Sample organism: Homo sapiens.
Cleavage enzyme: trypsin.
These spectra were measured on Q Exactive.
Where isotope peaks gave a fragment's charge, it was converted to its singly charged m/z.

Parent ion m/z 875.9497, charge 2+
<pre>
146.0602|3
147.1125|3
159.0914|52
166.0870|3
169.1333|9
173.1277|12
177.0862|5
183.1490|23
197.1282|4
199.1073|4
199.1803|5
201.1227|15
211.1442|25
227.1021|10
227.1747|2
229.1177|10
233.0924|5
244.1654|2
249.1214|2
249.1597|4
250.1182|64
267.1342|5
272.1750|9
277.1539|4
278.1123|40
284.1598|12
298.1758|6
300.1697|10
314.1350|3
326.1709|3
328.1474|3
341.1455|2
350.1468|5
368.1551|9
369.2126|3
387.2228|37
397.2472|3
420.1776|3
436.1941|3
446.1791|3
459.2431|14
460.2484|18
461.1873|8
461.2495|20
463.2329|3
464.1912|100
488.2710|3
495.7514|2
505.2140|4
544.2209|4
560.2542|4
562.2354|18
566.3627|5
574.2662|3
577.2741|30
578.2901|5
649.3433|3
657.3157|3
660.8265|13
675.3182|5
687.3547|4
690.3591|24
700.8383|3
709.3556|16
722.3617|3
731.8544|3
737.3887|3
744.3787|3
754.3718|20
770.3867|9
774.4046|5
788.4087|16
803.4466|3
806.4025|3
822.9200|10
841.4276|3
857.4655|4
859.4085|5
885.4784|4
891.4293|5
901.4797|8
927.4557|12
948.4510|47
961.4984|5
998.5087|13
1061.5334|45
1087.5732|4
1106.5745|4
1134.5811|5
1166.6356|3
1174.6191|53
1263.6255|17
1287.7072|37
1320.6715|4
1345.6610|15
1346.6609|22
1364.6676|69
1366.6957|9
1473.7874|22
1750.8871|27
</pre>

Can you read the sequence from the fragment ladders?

For precursor m/z 875.9497 and charge 2+: neutral mass 1749.885 Da.

Stepping through the y ions from the C-terminus, beginning from water plus a proton (19.018):
y2 177.0862: +158.0684 = possibly A + S, or G + T (order not shown)
y4 387.2228: +210.1366 = possibly L/I + P (order not shown)
y5 488.2710: +101.0482 = T
y7 754.3718: +266.1008 = possibly E + H (order not shown)
y8 891.4293: +137.0575 = H
y9 948.4510: +57.0217 = G
y10 1061.5334: +113.0824 = L/I
y11 1174.6191: +113.0857 = L/I
y12 1287.7072: +113.0881 = L/I
y13 1473.7874: +186.0802 = W
What is left from the last y ion to MH+: 277.10 = possibly N + Y (order not shown)

b series (read from the N-terminus; start 1.007, a proton):
b2 278.1123: +277.1050 = possibly N + Y (order not shown)
b3 464.1912: +186.0789 = W
b4 577.2741: +113.0829 = L/I
b5 690.3591: +113.0850 = L/I
b6 803.4466: +113.0875 = L/I
b? 1134.5811: +331.1345 = an unread stretch
b? 1263.6255: +129.0444 = E
b? 1364.6676: +101.0421 = T

b 1134.5811 plus y 754.3718 differs from the neutral mass plus two protons by 137.05 = H

Putting the steps together: <277.1050>WLLLGHHET<210.1366><158.0684>. This is not a full sequence. Mass does not tell L from I, so L stands for either.

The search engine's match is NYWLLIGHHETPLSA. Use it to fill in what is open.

NY weighs 277.106, for the gap of 277.1050.
PL weighs 210.137, for the gap of 210.1366.
SA weighs 158.069, for the gap of 158.0684.
The peptide's calculated mass is 1749.884 Da.

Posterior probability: 0.99
Peaks accounted for: 177.0862 [y2], 387.2228 [y4], 488.2710 [y5], 754.3718 [y7], 891.4293 [y8], 948.4510 [y9], 1061.5334 [y10], 1174.6191 [y11], 1287.7072 [y12], 1473.7874 [y13], 737.3887 [y13^2], 278.1123 [b2], 464.1912 [b3], 577.2741 [b4], 690.3591 [b5], 803.4466 [b6], 1134.5811 [b9], 1263.6255 [b10], 1364.6676 [b11], 369.2126 [y4-H2O], 446.1791 [b3-H2O], 560.2542 [b4-NH3], 1346.6609 [b11-H2O], 722.3617 [b12-H2O^2], 250.1182 [a2], 436.1941 [a3], 1750.8871 [parent], 173.1277 [LS-CO internal], 183.1490 [PL-CO internal], 199.1073 [TP internal], 199.1803 [LL-CO internal], 201.1227 [LS internal], 211.1442 [PL internal], 227.1747 [LL internal], 272.1750 [WL-CO internal], 298.1758 [PLS internal], 300.1697 [WL internal], 328.1474 [ETP internal], 350.1468 [YW internal], 368.1551 [HET internal], 461.1873 [GHHE internal], 463.2329 [YWL internal], 505.2140 [HHET internal], 159.0914 [imm(W)]